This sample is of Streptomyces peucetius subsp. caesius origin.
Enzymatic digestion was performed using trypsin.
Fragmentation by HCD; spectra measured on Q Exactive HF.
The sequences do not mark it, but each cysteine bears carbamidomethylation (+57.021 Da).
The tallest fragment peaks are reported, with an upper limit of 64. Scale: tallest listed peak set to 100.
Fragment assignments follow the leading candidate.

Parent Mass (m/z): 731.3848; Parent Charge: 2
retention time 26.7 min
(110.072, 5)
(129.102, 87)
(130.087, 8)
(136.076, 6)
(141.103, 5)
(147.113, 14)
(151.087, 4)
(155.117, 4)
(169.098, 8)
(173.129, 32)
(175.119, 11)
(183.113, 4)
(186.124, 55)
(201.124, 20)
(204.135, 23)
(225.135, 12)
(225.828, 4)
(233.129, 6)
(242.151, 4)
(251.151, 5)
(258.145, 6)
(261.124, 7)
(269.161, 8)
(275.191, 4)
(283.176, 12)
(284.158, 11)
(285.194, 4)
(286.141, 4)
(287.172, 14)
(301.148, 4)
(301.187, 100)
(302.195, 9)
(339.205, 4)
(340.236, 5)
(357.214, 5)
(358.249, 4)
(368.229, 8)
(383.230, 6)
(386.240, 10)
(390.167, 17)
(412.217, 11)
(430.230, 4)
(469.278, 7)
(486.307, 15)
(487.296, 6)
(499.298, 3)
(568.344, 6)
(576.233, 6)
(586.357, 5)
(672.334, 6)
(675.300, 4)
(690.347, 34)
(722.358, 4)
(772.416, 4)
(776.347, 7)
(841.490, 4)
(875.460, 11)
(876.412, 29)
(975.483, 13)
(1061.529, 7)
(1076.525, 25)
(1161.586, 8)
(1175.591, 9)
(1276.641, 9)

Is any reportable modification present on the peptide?
No modifications to list.

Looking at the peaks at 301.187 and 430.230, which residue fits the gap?
Gap: 129.043 | Match: glutamate (E) | Residue mass: 129.043

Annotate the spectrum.
- 147.113: y1 +K
- 204.135: y2 +G
- 301.187: y3 +P
- 430.230: y4 +E
- 690.347: y6 +PY
- 876.412: y8 +GE
- 975.483: y9 +V
- 1076.525: y10 +T
- 1175.591: y11 +V
- 1276.641: y12 +T
- 186.124: b2 +GK
- 287.172: b3 +T
- 386.240: b4 +V
- 586.357: b6 +TV
- 772.416: b8 +GE
- 1161.586: b11 +PYE
- 129.102: y1-H2O
- 130.087: y1-NH3
- 283.176: y3-H2O
- 284.158: y3-NH3
- 412.217: y4-H2O
- 672.334: y6-H2O
- 169.098: b2-NH3
- 269.161: b3-H2O
- 368.229: b4-H2O
- 469.278: b5-H2O
- 568.344: b6-H2O
- 173.129: internal TV-CO
- 183.113: internal TV-H2O
- 201.124: internal TV
- 233.129: internal PY-CO
- 258.145: internal TVG
- 261.124: internal PY
- 286.141: internal VGE
- 357.214: internal VTVG
- 390.167: internal EPY
- 136.076: Imm-Y

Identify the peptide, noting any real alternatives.
GKTVTVGEPYEPGK
Estimated confidence: confident, 99%
Other candidates: none found

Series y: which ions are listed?
y1, y2, y3, y4, y6, y8, y9, y10, y11 and y12.

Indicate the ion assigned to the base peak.
m/z 301.187: y3, the last 3 residues (PGK), charge 1+.

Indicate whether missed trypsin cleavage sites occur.
1, C-terminal to K2.

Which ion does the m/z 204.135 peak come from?
You are looking at y2 at m/z 204.135, which corresponds to the last 2 residues (GK), charge 1+.